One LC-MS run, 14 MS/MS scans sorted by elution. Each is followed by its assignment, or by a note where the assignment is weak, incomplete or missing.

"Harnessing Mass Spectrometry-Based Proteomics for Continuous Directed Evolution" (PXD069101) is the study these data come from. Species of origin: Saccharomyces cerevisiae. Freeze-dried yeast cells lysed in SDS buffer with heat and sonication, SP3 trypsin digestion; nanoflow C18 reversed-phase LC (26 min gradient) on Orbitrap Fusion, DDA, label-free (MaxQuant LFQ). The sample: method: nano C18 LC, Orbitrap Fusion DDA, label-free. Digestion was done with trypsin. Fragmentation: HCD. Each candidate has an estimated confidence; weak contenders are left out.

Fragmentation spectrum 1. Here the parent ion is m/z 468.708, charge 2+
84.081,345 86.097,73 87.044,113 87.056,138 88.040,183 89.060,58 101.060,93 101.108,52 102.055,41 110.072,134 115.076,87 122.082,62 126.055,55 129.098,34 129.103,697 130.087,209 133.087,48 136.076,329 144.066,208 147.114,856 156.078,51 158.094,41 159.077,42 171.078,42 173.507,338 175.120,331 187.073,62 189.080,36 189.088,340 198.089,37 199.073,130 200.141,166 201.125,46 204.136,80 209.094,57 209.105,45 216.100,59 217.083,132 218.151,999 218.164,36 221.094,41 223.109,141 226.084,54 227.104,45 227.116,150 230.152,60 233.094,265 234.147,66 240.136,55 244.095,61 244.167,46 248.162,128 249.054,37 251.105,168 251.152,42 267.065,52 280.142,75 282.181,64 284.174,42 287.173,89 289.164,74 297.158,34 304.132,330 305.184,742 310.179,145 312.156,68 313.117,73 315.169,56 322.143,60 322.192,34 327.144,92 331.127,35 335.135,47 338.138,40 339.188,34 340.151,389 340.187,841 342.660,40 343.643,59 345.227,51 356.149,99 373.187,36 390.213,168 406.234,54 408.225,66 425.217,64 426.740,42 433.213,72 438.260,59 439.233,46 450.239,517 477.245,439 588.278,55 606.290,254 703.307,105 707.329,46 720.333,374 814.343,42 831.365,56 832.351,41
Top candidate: DTNESTNR
Confidence in the match: 0.99
Fragment matches: imm(N) at 87.056; a1 at 88.040; imm(E) at 102.055; y1-NH3 at 158.094; y1 at 175.120; a2 at 189.088; b2-H2O at 199.073; b2 at 217.083; y2 at 289.164; b3-H2O at 313.117; b3 at 331.127; y3-NH3 at 373.187; y3 at 390.213; y4 at 477.245; y5-H2O at 588.278; y5 at 606.290; y6-NH3 at 703.307; y6 at 720.333

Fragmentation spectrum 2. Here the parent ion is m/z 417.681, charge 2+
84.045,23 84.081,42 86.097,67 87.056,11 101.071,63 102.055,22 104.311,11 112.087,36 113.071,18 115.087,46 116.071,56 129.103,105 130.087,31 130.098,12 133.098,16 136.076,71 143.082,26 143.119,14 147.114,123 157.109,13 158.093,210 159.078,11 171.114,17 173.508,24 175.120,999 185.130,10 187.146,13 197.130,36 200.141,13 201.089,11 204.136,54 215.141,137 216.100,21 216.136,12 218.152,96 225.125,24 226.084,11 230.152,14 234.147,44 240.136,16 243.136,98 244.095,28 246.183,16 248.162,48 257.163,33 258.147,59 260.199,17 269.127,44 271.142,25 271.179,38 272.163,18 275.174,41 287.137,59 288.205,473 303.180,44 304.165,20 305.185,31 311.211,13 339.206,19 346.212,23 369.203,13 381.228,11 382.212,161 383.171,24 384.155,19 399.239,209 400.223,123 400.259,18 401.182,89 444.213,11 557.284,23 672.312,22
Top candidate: NEEEDAK
Confidence in the match: 0.80
Fragment matches: imm(E-H2O) at 84.045; imm(K-NH3) at 84.081; a1 at 87.056; imm(E) at 102.055; y1-H2O at 129.103; y1-NH3 at 130.087; y1 at 147.114; y2-H2O at 200.141; a2 at 216.100; y2 at 218.152; b2-H2O at 226.084; b2 at 244.095; y4-H2O at 444.213

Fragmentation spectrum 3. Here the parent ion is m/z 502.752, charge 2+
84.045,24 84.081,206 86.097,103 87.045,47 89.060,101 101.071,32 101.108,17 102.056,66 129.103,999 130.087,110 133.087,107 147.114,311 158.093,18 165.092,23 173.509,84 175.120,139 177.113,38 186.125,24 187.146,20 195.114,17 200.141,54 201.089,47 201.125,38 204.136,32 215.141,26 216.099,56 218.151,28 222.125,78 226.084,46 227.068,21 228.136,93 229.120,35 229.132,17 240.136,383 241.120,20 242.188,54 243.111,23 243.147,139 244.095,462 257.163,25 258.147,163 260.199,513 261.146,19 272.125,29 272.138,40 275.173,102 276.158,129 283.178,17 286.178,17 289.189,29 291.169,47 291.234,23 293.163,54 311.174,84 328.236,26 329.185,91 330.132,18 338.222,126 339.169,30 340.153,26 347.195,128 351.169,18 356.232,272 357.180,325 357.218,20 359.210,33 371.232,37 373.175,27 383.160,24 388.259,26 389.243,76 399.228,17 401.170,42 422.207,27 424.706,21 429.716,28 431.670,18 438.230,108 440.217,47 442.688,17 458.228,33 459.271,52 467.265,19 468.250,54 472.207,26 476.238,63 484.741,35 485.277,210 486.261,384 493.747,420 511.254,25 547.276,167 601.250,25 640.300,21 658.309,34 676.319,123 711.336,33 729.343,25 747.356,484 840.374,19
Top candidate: EKAEAEAEK
Confidence in the match: 0.99
Fragment matches: imm(E-H2O) at 84.045; imm(K-NH3) at 84.081; imm(K) at 101.108; a1 at 102.056; y1-H2O at 129.103; y1-NH3 at 130.087; y1 at 147.114; b2-H2O at 240.136; b2-NH3 at 241.120; b2 at 258.147; int(AEA) at 272.125; y2 at 276.158; b3-H2O at 311.174; b3 at 329.185; int(EAE) at 330.132; y3 at 347.195; int(AEAE) at 401.170; y8-NH3^2 at 429.716; y8^2 at 438.230; b4-H2O at 440.217; b4 at 458.228; y4 at 476.238; p-H2O^2 at 493.747; b5-H2O at 511.254; y5 at 547.276; b6-H2O at 640.300; b6 at 658.309; y6 at 676.319; b7-H2O at 711.336; b7 at 729.343; y7 at 747.356; b8-H2O at 840.374

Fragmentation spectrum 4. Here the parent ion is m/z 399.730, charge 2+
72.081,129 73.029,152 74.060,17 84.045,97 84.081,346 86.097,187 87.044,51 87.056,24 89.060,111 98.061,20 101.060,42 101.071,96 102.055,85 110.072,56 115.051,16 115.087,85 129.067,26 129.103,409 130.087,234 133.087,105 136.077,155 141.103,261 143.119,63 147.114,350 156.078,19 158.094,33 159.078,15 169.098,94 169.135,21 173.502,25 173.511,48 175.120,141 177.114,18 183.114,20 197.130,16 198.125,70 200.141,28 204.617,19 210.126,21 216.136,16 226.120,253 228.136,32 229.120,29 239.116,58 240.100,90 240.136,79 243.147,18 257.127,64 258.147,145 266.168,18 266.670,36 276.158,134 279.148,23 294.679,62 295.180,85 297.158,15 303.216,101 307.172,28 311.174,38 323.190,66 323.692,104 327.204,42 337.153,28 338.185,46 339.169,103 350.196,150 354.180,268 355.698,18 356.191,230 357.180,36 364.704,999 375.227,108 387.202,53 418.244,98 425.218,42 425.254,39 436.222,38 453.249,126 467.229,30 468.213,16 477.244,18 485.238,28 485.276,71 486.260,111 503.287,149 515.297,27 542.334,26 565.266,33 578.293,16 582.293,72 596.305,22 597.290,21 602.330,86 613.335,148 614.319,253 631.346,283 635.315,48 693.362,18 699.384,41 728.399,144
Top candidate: VPQQAAGK
Confidence in the match: 0.65
Next best: VPSKPDR - 0.15
Fragment matches, taking the likeliest candidate: imm(V) at 72.081; imm(Q-NH3) at 84.045; imm(K-NH3) at 84.081; imm(Q) at 101.071; y1-H2O at 129.103; y1-NH3 at 130.087; y1 at 147.114; a2 at 169.135; b2 at 197.130; y3-NH3 at 258.147; y7^2 at 350.196; a4 at 425.254; b4-NH3 at 436.222; b4 at 453.249; b6-NH3 at 578.293; y6 at 602.330; b7-NH3 at 635.315; y7 at 699.384
Probably mixed in: APQQVEK (2+), giving b2 at 169.098; y2 at 276.158; b3 at 297.158; y3 at 375.227; b4 at 425.218; y4 at 503.287; y5 at 631.346; y6 at 728.399

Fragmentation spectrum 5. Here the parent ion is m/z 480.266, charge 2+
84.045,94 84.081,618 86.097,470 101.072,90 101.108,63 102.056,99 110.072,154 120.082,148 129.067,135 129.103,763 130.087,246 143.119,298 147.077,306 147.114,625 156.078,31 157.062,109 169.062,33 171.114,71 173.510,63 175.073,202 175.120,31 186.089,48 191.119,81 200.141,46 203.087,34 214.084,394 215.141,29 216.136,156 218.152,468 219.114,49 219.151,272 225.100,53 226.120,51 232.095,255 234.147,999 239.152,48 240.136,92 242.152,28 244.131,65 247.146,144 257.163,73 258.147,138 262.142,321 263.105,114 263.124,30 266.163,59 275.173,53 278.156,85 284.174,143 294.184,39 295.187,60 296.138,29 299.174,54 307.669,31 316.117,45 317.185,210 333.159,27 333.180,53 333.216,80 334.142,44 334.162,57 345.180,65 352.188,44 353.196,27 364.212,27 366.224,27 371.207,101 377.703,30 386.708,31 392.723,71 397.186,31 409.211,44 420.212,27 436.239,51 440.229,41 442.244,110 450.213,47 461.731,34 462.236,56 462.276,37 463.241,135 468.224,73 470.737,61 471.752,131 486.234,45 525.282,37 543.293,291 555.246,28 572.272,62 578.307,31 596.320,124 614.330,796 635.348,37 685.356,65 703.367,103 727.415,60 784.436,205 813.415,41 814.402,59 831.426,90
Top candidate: KQDEALQK
Confidence in the match: 0.99
Fragment matches: imm(E-H2O) at 84.045; imm(K-NH3) at 84.081; imm(L/I) at 86.097; imm(Q) at 101.072; a1 at 101.108; imm(E) at 102.056; y1-H2O at 129.103; y1-NH3 at 130.087; y1 at 147.114; b2-H2O at 239.152; b2-NH3 at 240.136; b2 at 257.163; y2-NH3 at 258.147; y2 at 275.173; y6^2 at 352.188; p-NH3^2 at 471.752; b5-NH3 at 555.246; b5 at 572.272; b6 at 685.356; y6 at 703.367; b7 at 813.415; y7-NH3 at 814.402; y7 at 831.426

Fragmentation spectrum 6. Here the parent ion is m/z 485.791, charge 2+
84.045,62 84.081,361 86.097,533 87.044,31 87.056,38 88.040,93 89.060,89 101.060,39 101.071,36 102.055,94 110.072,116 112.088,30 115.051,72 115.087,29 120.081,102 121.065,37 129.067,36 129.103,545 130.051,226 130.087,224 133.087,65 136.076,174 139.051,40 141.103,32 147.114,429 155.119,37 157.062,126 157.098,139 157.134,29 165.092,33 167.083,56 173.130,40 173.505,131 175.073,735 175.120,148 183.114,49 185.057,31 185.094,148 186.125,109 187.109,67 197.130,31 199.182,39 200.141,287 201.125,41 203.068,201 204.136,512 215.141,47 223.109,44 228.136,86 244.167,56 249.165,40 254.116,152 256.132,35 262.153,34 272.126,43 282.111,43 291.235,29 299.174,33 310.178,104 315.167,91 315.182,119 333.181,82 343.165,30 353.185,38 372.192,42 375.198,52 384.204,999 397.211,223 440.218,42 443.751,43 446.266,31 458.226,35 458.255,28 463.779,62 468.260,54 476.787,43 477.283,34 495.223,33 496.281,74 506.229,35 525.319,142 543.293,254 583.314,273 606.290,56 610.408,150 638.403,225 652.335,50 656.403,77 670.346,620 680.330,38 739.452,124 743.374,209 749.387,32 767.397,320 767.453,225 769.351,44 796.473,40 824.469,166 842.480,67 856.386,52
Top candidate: TGRPLIEGK
Confidence in the match: 0.99
Fragment matches: imm(E-H2O) at 84.045; imm(K-NH3) at 84.081; imm(L/I) at 86.097; imm(E) at 102.055; imm(R-NH3) at 112.088; y1-H2O at 129.103; y1-NH3 at 130.087; y1 at 147.114; y2-H2O at 186.125; y2-NH3 at 187.109; y2 at 204.136; y3-H2O at 315.167; b3 at 315.182; y3 at 333.181; y4 at 446.266; p-H2O^2 at 476.787; p-NH3^2 at 477.283; b5 at 525.319; a6 at 610.408; b6 at 638.403; y6 at 656.403; a7 at 739.452; b7 at 767.453; a8 at 796.473; b8 at 824.469

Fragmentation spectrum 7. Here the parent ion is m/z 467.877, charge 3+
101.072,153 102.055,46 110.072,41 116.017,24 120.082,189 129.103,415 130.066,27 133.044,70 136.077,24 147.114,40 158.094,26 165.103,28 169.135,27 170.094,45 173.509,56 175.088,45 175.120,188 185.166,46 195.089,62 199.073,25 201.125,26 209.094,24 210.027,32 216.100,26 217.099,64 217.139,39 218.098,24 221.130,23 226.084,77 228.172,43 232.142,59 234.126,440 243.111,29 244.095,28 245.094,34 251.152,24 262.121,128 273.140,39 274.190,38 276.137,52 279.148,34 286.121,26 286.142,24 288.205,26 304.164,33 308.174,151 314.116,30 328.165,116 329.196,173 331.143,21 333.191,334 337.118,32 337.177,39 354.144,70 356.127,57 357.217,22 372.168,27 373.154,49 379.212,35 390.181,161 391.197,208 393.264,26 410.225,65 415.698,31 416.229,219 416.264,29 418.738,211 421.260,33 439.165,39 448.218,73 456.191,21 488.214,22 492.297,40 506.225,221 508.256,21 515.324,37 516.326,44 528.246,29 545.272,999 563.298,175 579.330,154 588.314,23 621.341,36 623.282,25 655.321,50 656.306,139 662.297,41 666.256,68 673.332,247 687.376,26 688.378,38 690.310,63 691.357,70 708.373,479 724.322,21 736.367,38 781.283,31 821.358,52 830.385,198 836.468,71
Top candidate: IGHLAEDC(+57.02)DSER
Confidence in the match: 0.90
Fragment matches: imm(E) at 102.055; imm(H) at 110.072; imm(C(cam)) at 133.044; y1-NH3 at 158.094; y1 at 175.120; y2 at 304.164; b3 at 308.174; y3 at 391.197; a4 at 393.264; b4 at 421.260; y4-H2O at 488.214; b5 at 492.297; y4 at 506.225; b6 at 621.341; y5 at 666.256; a7 at 708.373; b7 at 736.367; y6 at 781.283
Probably mixed in: NFQPDTGR (2+), giving y2 at 232.142; b2 at 262.121; y3 at 333.191; b3 at 390.181; y4 at 448.218; y5 at 545.272; y6 at 673.332

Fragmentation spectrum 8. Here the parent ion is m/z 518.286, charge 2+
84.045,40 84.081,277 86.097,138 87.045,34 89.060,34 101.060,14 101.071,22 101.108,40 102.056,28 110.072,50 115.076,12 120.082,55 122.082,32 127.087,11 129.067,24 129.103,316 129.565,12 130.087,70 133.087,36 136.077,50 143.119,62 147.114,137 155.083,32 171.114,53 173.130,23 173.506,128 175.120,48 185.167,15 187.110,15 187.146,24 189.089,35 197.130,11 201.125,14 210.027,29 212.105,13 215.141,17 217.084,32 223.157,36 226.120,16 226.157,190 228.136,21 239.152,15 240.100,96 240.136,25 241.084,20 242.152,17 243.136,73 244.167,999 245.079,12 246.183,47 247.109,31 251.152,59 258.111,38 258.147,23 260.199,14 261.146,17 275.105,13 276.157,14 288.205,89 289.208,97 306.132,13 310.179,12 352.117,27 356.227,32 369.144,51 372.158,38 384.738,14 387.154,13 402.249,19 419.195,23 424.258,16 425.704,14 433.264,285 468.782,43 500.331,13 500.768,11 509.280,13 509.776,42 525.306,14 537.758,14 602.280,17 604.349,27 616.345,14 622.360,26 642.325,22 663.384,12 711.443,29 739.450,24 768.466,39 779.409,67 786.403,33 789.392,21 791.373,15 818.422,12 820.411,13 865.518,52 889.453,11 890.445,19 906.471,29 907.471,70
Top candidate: KQYVDNIR
Confidence in the match: 0.90
Fragment matches: imm(Q-NH3) at 84.045; imm(K-NH3) at 84.081; imm(L/I) at 86.097; imm(Q) at 101.071; a1 at 101.108; imm(Y) at 136.077; y1 at 175.120; b2-H2O at 239.152; b2-NH3 at 240.136; y2 at 288.205; y3 at 402.249; p-H2O^2 at 509.280; p-NH3^2 at 509.776; y5 at 616.345; y6 at 779.409; y7-H2O at 889.453; y7-NH3 at 890.445; y7 at 907.471

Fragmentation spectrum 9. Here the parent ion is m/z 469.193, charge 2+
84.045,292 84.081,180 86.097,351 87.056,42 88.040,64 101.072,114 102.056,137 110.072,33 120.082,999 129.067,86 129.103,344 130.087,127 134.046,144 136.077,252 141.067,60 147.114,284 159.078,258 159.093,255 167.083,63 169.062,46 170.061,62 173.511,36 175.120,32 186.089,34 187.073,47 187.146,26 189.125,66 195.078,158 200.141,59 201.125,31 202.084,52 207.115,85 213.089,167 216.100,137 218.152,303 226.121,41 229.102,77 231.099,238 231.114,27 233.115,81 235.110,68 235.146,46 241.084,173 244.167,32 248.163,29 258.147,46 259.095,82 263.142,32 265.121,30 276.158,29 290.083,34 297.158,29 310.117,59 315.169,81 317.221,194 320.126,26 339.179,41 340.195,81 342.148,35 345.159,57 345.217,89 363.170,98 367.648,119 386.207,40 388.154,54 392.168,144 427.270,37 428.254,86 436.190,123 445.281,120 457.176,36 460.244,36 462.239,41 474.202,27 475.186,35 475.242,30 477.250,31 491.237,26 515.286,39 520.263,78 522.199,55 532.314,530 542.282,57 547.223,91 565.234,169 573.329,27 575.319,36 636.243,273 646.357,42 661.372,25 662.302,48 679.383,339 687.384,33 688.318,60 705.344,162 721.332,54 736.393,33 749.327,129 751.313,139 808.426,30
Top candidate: DAWEC(+57.02)EK
Confidence in the match: 0.99
Fragment matches: imm(E-H2O) at 84.045; imm(K-NH3) at 84.081; a1 at 88.040; imm(E) at 102.056; y1-H2O at 129.103; y1-NH3 at 130.087; y1 at 147.114; a2 at 159.078; imm(W) at 159.093; b2-H2O at 169.062; b2 at 187.073; y2-H2O at 258.147; y2 at 276.158; a3 at 345.159; y5-NH3^2 at 367.648; y3 at 436.190; y4-H2O at 547.223; y4 at 565.234; y5 at 751.313
Probably mixed in: SNYIDPTK (2+), giving b2 at 202.084; y2 at 248.163; y3 at 345.217; y4 at 460.244; y5 at 573.329; y6 at 736.393

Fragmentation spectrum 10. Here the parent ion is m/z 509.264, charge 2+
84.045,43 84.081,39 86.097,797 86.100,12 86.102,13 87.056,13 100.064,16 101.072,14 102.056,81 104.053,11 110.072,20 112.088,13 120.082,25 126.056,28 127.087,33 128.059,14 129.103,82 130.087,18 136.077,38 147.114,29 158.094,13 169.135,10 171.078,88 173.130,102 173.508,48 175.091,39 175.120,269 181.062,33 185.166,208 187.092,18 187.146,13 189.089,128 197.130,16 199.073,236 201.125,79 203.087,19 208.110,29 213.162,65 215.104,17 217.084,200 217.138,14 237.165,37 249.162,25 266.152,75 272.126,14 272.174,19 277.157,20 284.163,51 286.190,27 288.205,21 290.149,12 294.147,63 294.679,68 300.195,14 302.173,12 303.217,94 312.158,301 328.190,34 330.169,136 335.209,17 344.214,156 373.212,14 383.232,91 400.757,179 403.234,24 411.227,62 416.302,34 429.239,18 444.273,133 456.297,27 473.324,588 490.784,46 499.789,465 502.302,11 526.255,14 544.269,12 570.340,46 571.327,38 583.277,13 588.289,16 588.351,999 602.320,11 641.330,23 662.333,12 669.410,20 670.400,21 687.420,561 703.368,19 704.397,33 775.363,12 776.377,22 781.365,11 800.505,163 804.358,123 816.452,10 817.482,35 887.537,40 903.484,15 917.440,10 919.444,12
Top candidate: QLNC(+57.02)VIDR
Confidence in the match: 0.90
Fragment matches: imm(Q-NH3) at 84.045; imm(L/I) at 86.097; imm(N) at 87.056; a1 at 101.072; imm(R-NH3) at 112.088; y1-NH3 at 158.094; y1 at 175.120; y2 at 290.149; y3 at 403.234; y4 at 502.302; y5 at 662.333; y6 at 776.377

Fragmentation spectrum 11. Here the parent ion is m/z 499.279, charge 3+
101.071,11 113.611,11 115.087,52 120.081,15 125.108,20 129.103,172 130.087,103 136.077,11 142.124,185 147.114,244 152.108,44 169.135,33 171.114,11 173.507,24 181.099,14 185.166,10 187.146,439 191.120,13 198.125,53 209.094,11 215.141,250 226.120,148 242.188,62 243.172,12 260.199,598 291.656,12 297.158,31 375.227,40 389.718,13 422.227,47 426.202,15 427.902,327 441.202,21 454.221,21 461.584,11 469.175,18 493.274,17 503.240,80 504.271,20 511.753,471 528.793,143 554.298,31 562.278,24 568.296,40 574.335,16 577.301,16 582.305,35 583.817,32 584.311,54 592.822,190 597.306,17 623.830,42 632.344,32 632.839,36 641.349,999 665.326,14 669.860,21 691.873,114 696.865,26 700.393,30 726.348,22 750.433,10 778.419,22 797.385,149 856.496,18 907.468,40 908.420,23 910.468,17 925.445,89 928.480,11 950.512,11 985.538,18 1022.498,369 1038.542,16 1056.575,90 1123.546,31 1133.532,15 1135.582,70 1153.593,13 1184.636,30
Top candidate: ITPQAERPVEDLK
Confidence in the match: 0.99
Fragment matches: imm(Q) at 101.071; y1-H2O at 129.103; y1-NH3 at 130.087; y1 at 147.114; a2 at 187.146; int(PQ-CO) at 198.125; b2 at 215.141; int(PQ) at 226.120; y2-H2O at 242.188; y2-NH3 at 243.172; y2 at 260.199; int(PQA) at 297.158; y3 at 375.227; b7-H2O^2 at 389.718; int(PQAE) at 426.202; y11^3 at 427.902; int(PVED) at 441.202; y12^3 at 461.584; y8^2 at 493.274; y4 at 504.271; y9^2 at 528.793; int(PQAER) at 582.305; y10-H2O^2 at 583.817; y10-NH3^2 at 584.311; y10^2 at 592.822; y11-H2O^2 at 632.344; y11-NH3^2 at 632.839; y11^2 at 641.349; y12^2 at 691.873; y6 at 700.393; y7 at 856.496; y8 at 985.538; y9 at 1056.575; y10 at 1184.636

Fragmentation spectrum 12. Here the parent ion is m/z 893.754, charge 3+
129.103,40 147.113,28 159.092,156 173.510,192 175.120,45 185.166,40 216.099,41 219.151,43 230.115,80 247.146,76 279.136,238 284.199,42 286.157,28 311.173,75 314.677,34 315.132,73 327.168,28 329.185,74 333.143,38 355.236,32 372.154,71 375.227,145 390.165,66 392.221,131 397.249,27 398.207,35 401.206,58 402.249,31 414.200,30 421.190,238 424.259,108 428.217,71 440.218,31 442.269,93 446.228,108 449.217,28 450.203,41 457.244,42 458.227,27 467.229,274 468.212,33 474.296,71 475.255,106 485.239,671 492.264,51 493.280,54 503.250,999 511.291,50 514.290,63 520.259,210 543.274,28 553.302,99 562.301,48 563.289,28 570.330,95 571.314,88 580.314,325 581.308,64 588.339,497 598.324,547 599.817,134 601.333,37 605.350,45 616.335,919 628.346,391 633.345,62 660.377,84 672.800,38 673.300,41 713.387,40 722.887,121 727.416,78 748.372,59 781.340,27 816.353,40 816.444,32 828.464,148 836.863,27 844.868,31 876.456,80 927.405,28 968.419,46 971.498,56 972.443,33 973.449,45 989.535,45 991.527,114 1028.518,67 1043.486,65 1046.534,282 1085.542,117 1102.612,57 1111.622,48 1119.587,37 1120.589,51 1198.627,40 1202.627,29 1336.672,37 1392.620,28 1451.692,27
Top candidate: RKEDDGDGVAWDSEQYTVPEVQR
Confidence in the match: 0.90
Fragment matches: imm(W) at 159.092; y1 at 175.120; y2-NH3 at 286.157; y5^2 at 314.677; y3 at 402.249; y5 at 628.346; b12^2 at 672.800; b12^2 isotope at 673.300; y6 at 727.416; b7 at 816.353; y7 at 828.464; b15^2 at 844.868; b17-NH3^2 at 968.419; b9 at 972.443; y8 at 991.527; b10 at 1043.486; y9 at 1119.587; y9 isotope at 1120.589

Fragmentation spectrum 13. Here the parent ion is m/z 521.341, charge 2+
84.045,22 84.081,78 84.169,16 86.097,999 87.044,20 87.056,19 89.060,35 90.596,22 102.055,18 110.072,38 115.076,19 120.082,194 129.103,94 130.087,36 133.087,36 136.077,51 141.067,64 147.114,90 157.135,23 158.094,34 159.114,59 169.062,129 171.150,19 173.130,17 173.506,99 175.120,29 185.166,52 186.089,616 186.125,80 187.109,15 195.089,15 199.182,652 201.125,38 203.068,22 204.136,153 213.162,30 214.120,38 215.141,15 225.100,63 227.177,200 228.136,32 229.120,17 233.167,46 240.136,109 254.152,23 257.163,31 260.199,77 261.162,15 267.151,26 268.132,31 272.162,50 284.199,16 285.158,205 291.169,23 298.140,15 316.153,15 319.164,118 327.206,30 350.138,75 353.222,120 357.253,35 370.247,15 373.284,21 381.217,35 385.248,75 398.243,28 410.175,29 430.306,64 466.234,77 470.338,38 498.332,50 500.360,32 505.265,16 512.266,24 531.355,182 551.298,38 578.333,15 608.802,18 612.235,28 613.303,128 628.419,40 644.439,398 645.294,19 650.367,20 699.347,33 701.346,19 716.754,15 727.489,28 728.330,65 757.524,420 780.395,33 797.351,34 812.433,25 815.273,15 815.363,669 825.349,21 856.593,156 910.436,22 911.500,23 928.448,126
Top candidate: ANVLITGLLK
Confidence in the match: 0.99
Fragment matches: imm(K-NH3) at 84.081; imm(L/I) at 86.097; imm(N) at 87.056; y1-H2O at 129.103; y1-NH3 at 130.087; y1 at 147.114; a2 at 158.094; b2-NH3 at 169.062; int(VL-CO) at 185.166; b2 at 186.089; int(NV-CO) at 186.125; int(LI-CO) at 199.182; int(VL) at 213.162; int(NV) at 214.120; int(IT) at 215.141; int(LI) at 227.177; int(ITG-H2O) at 254.152; a3 at 257.163; y2 at 260.199; b3-H2O at 267.151; b3-NH3 at 268.132; int(ITG) at 272.162; int(GLL) at 284.199; b3 at 285.158; int(NVL) at 327.206; a4 at 370.247; y3 at 373.284; b4-NH3 at 381.217; int(LITG) at 385.248; b4 at 398.243; y4 at 430.306; y5 at 531.355; y6 at 644.439; y7 at 757.524; y8 at 856.593

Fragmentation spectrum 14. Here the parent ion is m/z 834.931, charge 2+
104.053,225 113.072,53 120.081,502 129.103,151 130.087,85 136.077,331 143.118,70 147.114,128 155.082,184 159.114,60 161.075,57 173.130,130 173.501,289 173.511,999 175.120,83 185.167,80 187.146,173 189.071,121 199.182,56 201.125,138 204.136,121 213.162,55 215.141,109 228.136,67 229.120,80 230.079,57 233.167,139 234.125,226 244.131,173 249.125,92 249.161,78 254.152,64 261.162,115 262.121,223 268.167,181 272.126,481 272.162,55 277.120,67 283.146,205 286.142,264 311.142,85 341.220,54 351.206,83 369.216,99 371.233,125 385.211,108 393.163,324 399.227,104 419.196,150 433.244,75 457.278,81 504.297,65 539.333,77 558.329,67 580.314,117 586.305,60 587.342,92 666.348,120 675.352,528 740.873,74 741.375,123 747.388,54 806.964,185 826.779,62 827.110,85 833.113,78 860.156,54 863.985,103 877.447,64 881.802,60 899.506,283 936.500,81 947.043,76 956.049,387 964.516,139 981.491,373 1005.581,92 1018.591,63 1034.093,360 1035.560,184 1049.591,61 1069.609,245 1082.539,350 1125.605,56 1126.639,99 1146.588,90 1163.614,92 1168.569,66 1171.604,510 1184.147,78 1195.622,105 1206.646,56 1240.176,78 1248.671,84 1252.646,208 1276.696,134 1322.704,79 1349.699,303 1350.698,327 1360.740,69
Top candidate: NFMIQAGDIVFGTQK
Confidence in the match: 0.99
Fragment matches: imm(M) at 104.053; imm(F) at 120.081; y1-H2O at 129.103; y1-NH3 at 130.087; y1 at 147.114; a2 at 234.125; b2 at 262.121; b3 at 393.163; y4 at 433.244; y5 at 580.314; y9 at 964.516; y10 at 1035.560; y11-NH3 at 1146.588; y11 at 1163.614; y12 at 1276.696